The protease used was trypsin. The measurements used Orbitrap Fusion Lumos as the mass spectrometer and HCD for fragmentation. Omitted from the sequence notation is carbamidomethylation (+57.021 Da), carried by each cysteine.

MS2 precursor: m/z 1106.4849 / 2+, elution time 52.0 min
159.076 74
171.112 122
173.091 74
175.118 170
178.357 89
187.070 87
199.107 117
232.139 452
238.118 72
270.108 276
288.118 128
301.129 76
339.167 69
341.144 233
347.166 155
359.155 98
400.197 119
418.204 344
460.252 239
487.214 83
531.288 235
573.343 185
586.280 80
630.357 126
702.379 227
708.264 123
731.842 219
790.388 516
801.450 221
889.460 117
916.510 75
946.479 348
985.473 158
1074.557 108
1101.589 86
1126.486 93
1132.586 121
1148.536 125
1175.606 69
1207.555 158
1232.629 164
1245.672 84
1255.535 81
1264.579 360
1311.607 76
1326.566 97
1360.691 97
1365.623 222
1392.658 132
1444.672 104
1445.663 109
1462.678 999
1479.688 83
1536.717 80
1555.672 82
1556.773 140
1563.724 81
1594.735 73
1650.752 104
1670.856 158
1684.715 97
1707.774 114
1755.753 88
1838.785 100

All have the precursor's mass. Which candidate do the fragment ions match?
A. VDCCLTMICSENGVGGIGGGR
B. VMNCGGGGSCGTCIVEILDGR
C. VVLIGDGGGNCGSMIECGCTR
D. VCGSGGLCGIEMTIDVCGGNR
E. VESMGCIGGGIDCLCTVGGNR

B, which is VMNCGGGGSCGTCIVEILDGR. Count the b and y ions that match: 2 for A, 14 for B, 1 for C, 1 for D and 2 for E.

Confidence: 0.99
What each peak is: 1462.678 y13-NH3; 232.139 y2; 460.252 y4; 702.379 y6; 801.450 y7; 731.842 y13-NH3 2+; 175.118 y1; 1232.629 y11; 347.166 y3; 1392.658 y12; 1707.774 y17; 1074.557 y9; 1650.752 y16; 1479.688 y13; 1536.717 y14; 1175.606 y10
Probably co-isolated: DATAAGVYVHYYEDEATPTGTCGVCVLGGER, charge 3, m/z 1106.83; its peaks: 187.070 b2; 288.118 b3; 359.155 b4; 418.204 y4; 487.214 b6; 531.288 y5; 586.280 b7; 630.357 y6; 790.388 y7; 889.460 y8; 946.479 y9; 985.473 b10; 1148.536 b11; 1207.555 y11; 1264.579 y12; 1365.623 y13; 1555.672 b14; 1563.724 y15; 1684.715 b15; 1755.753 b16